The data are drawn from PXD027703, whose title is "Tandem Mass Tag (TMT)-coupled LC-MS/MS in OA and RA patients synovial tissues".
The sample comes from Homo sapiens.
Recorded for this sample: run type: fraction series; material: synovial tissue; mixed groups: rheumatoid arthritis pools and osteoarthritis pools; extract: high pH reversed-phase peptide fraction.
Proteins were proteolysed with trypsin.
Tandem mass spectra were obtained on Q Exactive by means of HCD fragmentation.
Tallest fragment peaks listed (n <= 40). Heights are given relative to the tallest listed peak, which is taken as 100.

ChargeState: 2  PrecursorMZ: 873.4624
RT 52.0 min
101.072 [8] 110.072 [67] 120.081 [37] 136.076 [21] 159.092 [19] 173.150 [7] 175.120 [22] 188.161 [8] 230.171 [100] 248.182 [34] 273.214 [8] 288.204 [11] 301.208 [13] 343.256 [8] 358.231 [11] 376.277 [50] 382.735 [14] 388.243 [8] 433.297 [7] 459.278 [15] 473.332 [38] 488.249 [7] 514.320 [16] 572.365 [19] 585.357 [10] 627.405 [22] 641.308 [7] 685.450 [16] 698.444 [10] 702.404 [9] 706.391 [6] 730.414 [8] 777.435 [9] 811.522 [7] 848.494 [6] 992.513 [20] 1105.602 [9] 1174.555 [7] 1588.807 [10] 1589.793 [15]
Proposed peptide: [+229.1629]-ASALLYAGESMFTR, 0.99
Modifications: a TMT 6/10/11-plex tag on the N-terminus | Molecular formula: C75[13C]4H125N18[15N]O23S | Matched intensity: 40% | Cleavages seen: 8 of 13 | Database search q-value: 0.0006 | Protein: Epididymis-specific alpha-mannosidase (MAN2B2, Q9Y2E5) | Location: 375-388 | Taxon: Homo sapiens | Measured neutral mass: 1744.910 Da
Fragment assignments: y1+ at 175.12, y5+ at 641.31, y10+ at 1174.56, b1+ at 301.21, b2+ at 388.24, b3+ at 459.28, b4+ at 572.37, b5+ at 685.45, b6+ at 848.49, b9+ at 1105.60, a1+ at 273.21, immonium F at 120.08, immonium Y at 136.08, cleaved tag at 230.17